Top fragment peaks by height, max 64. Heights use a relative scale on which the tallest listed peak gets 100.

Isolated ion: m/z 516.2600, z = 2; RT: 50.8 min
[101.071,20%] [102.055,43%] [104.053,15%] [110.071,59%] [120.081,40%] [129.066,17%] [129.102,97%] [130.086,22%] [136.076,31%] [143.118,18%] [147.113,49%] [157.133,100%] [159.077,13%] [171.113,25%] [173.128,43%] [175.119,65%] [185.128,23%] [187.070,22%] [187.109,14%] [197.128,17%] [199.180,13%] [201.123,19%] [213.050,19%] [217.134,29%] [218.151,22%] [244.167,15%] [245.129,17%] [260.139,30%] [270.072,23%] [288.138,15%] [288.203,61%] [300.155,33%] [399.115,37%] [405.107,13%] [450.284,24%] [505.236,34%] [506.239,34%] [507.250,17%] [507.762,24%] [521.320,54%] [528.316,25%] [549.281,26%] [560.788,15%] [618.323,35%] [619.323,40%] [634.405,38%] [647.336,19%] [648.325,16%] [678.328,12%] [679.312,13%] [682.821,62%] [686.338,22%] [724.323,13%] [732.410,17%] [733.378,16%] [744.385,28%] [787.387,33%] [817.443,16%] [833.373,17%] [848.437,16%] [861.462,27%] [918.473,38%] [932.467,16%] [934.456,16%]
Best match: TWTDPVNAK
How sure: strong, 90%
Modifications: none | Formula: C46H70N12O15 | Calculated monoisotopic mass: 1030.5084 Da | Intensity explained: 18% | Bonds covered: 4 of 8 | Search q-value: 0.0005 | Observed mass: 1030.505 Da
Peak identities: y1-18 129.102; y1-17 130.086; y1 147.113; y2-17 201.123; y2 218.151; a2 260.139; b2 288.138; precursor-18^2 507.250; y5 528.316; y7 744.385

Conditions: The proteins underwent trypsin digestion. Peptides were fragmented with HCD and the spectra were recorded on Orbitrap Exploris 480.